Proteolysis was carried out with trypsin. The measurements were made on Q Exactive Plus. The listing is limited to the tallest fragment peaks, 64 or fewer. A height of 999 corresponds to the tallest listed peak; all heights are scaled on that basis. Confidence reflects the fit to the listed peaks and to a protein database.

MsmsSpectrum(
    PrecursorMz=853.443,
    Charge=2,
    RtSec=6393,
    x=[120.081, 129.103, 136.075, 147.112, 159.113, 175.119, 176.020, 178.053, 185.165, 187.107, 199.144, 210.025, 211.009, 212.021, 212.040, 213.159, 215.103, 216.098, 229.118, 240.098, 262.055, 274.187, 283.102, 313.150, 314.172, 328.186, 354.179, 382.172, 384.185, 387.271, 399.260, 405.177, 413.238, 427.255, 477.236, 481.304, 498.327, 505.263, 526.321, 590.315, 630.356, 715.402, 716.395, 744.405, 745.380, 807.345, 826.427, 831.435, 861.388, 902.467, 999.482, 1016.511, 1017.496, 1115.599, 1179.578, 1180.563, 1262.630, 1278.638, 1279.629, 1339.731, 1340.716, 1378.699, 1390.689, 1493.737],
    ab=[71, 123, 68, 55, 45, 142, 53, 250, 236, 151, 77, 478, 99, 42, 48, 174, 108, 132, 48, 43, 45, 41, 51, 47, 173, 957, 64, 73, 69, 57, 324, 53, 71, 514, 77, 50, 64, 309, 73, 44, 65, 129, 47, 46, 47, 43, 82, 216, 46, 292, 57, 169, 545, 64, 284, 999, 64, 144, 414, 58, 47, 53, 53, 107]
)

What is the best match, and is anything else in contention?
VLDVVYN[+0.9840]ASNNELVR, high, 95%

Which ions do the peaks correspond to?
y1 +R at 175.12 | y2 +V at 274.19 | y3 +L at 387.27 | y5 +NE at 630.36 | y6 +N at 744.41 | y7 +S at 831.44 | y8 +A at 902.47 | y9 +N[+0.9840] at 1017.50 | y10 +Y at 1180.56 | y11 +V at 1279.63 | y12 +V at 1378.70 | y13 +D at 1493.74 | b2 +VL at 213.16 | b3 +D at 328.19 | b4 +V at 427.26 | b5 +V at 526.32 | y9-H2O at 999.48 | a2 at 185.17 | a4 at 399.26 | a5 at 498.33 | internal-DV-CO at 187.11 | internal-VV at 199.14 | internal-DV at 215.10 | internal-LD at 229.12 | internal-DVV at 314.17 | internal-DVVY at 477.24 | Imm-Y at 136.08

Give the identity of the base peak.
m/z 1180.563 is y10: the last 10 residues (YNASNNELVR), charge 1+.

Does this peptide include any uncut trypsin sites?
It has none.

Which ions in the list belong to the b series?
b2, b3, b4 and b5.

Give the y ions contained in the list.
y1, y2, y3, y5, y6, y7, y8, y9, y10, y11, y12 and y13.